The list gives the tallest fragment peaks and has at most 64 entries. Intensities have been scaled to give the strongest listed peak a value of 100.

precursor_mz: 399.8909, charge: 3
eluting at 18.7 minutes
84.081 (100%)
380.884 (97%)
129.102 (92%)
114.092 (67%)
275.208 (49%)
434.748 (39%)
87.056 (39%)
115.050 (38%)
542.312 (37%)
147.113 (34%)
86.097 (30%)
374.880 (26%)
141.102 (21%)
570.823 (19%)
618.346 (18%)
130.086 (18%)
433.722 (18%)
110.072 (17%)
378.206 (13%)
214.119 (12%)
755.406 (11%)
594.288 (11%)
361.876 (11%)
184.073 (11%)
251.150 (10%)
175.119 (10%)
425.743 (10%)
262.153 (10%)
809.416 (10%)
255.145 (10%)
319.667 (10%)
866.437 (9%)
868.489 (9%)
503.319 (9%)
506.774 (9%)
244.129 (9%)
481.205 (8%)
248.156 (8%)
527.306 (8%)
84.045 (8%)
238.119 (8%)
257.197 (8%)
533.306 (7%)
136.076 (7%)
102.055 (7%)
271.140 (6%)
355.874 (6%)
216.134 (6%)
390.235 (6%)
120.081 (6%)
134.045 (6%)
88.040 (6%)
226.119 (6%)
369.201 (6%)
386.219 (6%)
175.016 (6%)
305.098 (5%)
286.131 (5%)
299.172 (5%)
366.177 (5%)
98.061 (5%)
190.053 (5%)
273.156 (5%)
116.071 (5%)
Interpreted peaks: 84.081 Imm-K-NH3; 129.102 y1-H2O; 275.208 y2; 434.748 y7++; 147.113 y1; 86.097 Imm-L/I; 618.346 y5; 130.086 y1-NH3; 110.072 Imm-H; 378.206 y6++; 755.406 y6; 425.743 y7-H2O++; 868.489 y7; 503.319 y4; 481.205 int(HDLD); 257.197 y2-H2O; 390.235 y3; 88.040 Imm-D; 369.201 y6-H2O++; 366.177 int(LHD)
Plausible peptides:
#1 SK[+114.0429]LHDLDKK, 99%
Modified residues: a diglycine remnant of ubiquitin on K2 | Chemical formula: C51H88N16O17 | Calculated monoisotopic mass: 1196.6513 Da | Bond coverage: 7 of 8 | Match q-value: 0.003 | Protein: Protein lgg-1 (lgg-1, Q09490) | Protein positions: 39-47 | Taxon: Caenorhabditis elegans | Measured neutral mass: 1196.651 Da

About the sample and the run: Sample organism: Caenorhabditis elegans. Sample details: material: whole worms; genotype: wild type; time: day 5 of adulthood; extract: diGly (K-ε-GG) peptide enrichment; treatment: rpn-6 RNAi. The proteins had been digested by trypsin. These are HCD spectra acquired on Q Exactive HF.